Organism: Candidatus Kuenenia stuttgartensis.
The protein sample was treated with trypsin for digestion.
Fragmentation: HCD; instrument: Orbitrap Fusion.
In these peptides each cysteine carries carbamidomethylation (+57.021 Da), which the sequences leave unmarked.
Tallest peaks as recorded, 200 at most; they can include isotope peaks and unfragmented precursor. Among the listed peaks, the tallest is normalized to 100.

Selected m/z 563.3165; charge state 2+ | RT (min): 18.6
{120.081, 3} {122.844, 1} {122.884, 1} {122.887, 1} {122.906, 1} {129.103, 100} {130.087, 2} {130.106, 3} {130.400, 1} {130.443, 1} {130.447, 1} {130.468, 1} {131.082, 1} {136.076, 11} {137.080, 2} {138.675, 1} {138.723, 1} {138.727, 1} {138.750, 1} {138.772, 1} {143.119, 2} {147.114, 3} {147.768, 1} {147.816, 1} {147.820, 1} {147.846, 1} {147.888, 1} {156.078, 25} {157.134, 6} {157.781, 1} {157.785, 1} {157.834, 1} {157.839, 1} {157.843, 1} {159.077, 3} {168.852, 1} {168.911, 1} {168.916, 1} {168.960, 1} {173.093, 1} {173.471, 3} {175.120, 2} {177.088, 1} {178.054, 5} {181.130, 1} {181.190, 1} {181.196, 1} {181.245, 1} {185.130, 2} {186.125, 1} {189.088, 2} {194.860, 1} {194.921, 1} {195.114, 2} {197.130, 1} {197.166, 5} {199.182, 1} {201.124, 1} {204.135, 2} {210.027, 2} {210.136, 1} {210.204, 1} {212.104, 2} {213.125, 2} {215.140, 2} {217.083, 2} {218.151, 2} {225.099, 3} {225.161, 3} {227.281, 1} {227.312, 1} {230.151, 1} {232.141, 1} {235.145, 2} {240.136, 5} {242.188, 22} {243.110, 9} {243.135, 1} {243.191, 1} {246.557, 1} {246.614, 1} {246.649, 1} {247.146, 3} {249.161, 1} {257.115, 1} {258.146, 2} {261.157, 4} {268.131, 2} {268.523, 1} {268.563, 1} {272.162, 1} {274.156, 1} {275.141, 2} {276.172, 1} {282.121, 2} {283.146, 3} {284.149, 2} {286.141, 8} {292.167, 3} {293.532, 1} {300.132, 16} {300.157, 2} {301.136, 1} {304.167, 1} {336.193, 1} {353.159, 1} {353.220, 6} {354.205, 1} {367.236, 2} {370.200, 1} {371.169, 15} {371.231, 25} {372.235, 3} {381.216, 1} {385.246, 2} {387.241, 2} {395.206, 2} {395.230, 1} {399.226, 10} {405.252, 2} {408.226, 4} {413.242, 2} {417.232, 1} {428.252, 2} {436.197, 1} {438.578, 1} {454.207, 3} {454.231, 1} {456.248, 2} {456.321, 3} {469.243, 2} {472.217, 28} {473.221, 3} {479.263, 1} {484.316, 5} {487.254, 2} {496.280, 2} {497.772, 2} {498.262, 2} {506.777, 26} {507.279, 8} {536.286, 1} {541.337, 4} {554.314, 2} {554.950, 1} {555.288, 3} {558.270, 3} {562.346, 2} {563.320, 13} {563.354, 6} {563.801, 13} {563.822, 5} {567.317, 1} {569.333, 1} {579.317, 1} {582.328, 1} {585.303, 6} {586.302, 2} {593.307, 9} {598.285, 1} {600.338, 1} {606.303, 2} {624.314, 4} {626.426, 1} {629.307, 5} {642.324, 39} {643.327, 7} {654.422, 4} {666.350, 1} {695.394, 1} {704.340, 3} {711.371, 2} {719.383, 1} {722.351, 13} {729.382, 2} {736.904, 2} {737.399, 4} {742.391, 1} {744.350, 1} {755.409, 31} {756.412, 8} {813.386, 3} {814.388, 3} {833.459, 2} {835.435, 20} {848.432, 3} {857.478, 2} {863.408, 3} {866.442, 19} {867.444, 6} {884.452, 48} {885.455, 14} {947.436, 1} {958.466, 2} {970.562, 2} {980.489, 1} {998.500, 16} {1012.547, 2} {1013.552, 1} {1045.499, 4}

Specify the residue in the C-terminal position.
Histidine, i.e. H.

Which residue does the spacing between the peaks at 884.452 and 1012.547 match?
They sit 128.095 apart, and that matches lysine (K) (residue mass 128.095).

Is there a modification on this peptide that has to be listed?
No, nothing to report.

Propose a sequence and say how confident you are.
LKELGITAGSH
Match probability: 99%
Alternative assignments: none

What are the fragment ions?
y9	884.452
y7	642.324
y8	755.409
y5	472.217
y10++	506.777
y1	156.078
b3	371.231
b2	242.188
y9-H2O	866.442
y3	300.132
y4	371.169
y9 M+1	885.455
precursor++	563.320
y2	243.110
y10++ M+1	507.279
y8 M+1	756.412
y7 M+1	643.327
y6	585.303
b3-H2O	353.220
y9-H2O M+1	867.444
b4	484.316
precursor++ M+1	563.822
internal KE-H2O	240.136
b5	541.337
b6	654.422
y7-H2O	624.314
y8-H2O	737.399
b2-NH3	225.161
y5 M+1	473.221
a4	456.321
y2-H2O	225.099
b3 M+1	372.235
y5-H2O	454.207
precursor-H2O++	554.314
b10	970.562
y10	1012.547
internal KE	258.146
y10-H2O++	497.772
y3-H2O	282.121
internal IT	215.140
internal ELGI	413.242
y6 M+1	586.302
internal ELG	300.157
y10-NH3++	498.262
internal KELG	428.252
internal LGIT	385.246
b2 M+1	243.191
internal KE-CO	230.151
internal EL	243.135
a6	626.426
y4-H2O	353.159
internal TA	173.093
b3-NH3	354.205
internal IT-H2O	197.130
y3 M+1	301.136
y10 M+1	1013.552
internal GIT	272.162